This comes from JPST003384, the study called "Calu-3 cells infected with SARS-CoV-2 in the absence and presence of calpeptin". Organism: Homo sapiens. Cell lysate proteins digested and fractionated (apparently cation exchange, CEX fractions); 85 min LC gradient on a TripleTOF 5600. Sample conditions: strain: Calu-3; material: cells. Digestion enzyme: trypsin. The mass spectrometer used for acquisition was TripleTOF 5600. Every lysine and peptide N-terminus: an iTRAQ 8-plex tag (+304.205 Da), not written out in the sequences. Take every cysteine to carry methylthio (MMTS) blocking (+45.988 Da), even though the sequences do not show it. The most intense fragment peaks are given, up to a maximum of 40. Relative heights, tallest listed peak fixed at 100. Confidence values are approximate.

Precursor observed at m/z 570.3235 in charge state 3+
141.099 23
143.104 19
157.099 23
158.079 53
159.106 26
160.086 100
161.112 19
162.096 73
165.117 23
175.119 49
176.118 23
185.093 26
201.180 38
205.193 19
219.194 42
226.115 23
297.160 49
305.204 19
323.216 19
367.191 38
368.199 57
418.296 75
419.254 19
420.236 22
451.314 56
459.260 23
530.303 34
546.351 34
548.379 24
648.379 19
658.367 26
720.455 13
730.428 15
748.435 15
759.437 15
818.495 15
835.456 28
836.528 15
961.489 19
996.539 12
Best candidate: IQTTTTTQAVQGR (firm, 99%)
Modified residues: only the fixed ones | Formula: C64[13C]7H125N22[15N]O25 | Monoisotopic mass: 1707.9422 Da | Precursor mass error: +3.8 ppm | Matched intensity: 22% | Protein: Neurobeachin (NBEA, Q8NFP9) | Neutral mass: 1707.949 Da | Residues whose order the peaks leave open: V10-G12
Peaks accounted for: 175.119: y(1), 459.260: y(4), 530.303: y(5), 658.367: y(6), 961.489: y(9), 418.296: b(1), 546.351: b(2), 730.428: b(4)-18